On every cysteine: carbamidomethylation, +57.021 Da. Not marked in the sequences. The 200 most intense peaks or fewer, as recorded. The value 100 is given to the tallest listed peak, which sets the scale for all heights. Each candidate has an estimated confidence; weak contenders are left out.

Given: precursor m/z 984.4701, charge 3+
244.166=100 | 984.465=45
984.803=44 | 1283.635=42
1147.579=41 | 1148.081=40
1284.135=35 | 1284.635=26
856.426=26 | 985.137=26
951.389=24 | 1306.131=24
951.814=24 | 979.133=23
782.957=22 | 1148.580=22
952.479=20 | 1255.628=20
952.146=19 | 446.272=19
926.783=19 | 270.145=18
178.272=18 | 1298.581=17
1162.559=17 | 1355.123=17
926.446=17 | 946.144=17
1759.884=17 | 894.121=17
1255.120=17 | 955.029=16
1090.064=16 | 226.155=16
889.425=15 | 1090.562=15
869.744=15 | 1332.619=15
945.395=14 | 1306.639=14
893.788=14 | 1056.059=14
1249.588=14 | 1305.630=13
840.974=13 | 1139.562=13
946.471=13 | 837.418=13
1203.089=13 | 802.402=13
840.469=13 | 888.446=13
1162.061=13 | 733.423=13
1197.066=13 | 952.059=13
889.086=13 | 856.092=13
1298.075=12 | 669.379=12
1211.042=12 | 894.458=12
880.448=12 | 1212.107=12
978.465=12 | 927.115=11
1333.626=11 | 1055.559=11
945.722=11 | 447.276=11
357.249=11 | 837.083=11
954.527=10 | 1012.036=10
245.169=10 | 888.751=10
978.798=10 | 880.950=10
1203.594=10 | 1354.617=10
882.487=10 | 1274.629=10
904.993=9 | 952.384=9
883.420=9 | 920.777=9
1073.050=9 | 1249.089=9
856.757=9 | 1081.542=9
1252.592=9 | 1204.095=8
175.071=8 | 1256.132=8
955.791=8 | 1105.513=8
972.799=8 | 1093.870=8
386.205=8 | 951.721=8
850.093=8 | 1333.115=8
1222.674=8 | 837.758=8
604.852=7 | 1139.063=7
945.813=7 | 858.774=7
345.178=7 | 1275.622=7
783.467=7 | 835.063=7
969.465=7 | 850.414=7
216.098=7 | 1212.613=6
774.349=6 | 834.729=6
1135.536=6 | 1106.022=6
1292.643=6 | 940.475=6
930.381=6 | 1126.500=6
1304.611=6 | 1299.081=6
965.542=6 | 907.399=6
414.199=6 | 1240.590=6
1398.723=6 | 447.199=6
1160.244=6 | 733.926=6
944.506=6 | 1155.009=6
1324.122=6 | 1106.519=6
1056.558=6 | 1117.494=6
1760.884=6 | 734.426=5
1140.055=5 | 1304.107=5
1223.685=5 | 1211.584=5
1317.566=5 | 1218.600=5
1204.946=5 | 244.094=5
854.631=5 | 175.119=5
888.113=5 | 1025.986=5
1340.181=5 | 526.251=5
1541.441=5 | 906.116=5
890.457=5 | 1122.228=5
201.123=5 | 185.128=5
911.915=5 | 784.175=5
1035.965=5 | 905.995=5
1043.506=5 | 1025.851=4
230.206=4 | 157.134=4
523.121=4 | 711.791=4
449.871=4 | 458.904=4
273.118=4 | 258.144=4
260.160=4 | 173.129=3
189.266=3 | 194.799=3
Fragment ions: 244.166: y2 +PK, 357.249: y3 +I, 882.487: y8, 604.852: y11++ +GRL, 669.379: y12++ +E, 733.423: y13++ +K, 782.957: y14++ +V, 840.469: y15++ +D, 904.993: y16++ +E, 954.527: y17++ +V, 1012.036: y18++ +D, 1055.559: y19++ +S, 1139.063: y20++ +S(ph), 1304.107: y23++ +SQD, 1332.619: y24++ +G, 888.751: y24+++, 926.446: y25+++ +I, 175.071: b2 +SS, 345.178: b4 +IG, 1298.075: b24++, 1354.617: b25++ +I, 226.155: y2-H2O, 1090.064: y20-H3PO4++, 1147.579: y21-H3PO4++, 1255.120: y23-H3PO4++, 1283.635: y24-H3PO4++, 1324.122: y24-NH3++, 1340.181: y25-H3PO4++, 270.145: b3-H2O, 414.199: b5-H2O, 1249.089: b24-H3PO4++, 1305.630: b25-H3PO4++, 260.160: a3, 951.814: p-H3PO4+++, 978.465: p-H2O+++, 984.465: p+++, 173.129: int(SI-CO), 201.123: int(SI), 216.098: int(SQ), 244.094: int(QD), 258.144: int(KE), 273.118: int(GSQ), 386.205: int(IGSQ), 526.251: int(PAEVE), 245.169: y2 iso1, 733.926: y13++ iso1, 734.426: y13++ iso2, 783.467: y14++ iso1, 840.974: y15++ iso1, 889.086: y24+++ iso1, 889.425: y24+++ iso2, 926.783: y25+++ iso1, 927.115: y25+++ iso2, 952.146: p-H3PO4+++ iso1, 952.479: p-H3PO4+++ iso2, 955.029: y17++ iso1, 978.798: p-H2O+++ iso1, 979.133: p-H2O+++ iso2, 984.803: p+++ iso1, 985.137: p+++ iso2, 1056.059: y19++ iso1, 1056.558: y19++ iso2, 1090.562: y20-H3PO4++ iso1, 1139.562: y20++ iso1, 1140.055: y20++ iso2, 1148.081: y21-H3PO4++ iso1, 1148.580: y21-H3PO4++ iso2, 1249.588: b24-H3PO4++ iso1, 1255.628: y23-H3PO4++ iso1, 1256.132: y23-H3PO4++ iso2, 1284.135: y24-H3PO4++ iso1, 1284.635: y24-H3PO4++ iso2, 1298.581: b24++ iso1, 1299.081: b24++ iso2, 1304.611: y23++ iso1, 1306.131: b25-H3PO4++ iso1, 1306.639: b25-H3PO4++ iso2, 1333.115: y24++ iso1, 1333.626: y24++ iso2, 1355.123: b25++ iso1
Suggested sequence: SSIGSQDS(ph)SDVEDVKEGRLPAEVEIPK (85%); or SSIGSQDSS(ph)DVEDVKEGRLPAEVEIPK (15%)
Formula: C120H200N33O51P
Share of listed intensity explained: 59%
Backbone bonds with an ion: 16 of 26
Measured neutral mass: 2950.388 Da
Residues the ladder does not order: S5-D7, G17-L19, P20-E24, P26-K27

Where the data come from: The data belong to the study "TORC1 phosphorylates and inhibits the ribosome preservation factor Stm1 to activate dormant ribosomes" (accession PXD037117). The study covers Saccharomyces cerevisiae and Homo sapiens. MS used: Orbitrap Fusion Lumos.